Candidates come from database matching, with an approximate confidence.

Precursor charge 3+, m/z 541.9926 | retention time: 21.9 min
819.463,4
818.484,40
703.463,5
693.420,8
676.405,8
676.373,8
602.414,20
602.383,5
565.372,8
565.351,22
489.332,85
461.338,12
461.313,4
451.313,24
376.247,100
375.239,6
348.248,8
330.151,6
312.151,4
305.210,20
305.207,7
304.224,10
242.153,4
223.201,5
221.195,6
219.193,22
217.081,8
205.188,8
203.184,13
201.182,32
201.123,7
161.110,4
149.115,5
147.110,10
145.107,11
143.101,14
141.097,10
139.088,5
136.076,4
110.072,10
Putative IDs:
* (itraq8)-AIITDLQNK(itraq8) (0.99)
Mods: an iTRAQ 8-plex tag on the N-terminus and an iTRAQ 8-plex tag on K9
Molecular formula: C58[13C]14H126N18[15N]2O21
Calculated mass: 1622.9817 Da
Explained intensity: 59%
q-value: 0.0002
Precursor neutral mass: 1622.956 Da
Residues the ladder does not order: none
Fragment annotation: 376.25 (b1), 489.33 (b2), 818.48 (b5), 451.31 (y1), 565.35 (y2), 602.41 (b3), 305.21 (intact tag), 461.34 (a2), 693.42 (y3), 217.08 (int TD), 348.25 (a1), 703.46 (b4)

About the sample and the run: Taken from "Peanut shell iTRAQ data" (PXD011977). Taxon: Arachis hypogaea. Experimental condition: run type: fraction series; material: shell; extract: high-pH reversed-phase peptide fraction; itraq channels: mixed treatment conditions. The peptides result from digestion with trypsin. The instrument used was TripleTOF 5600.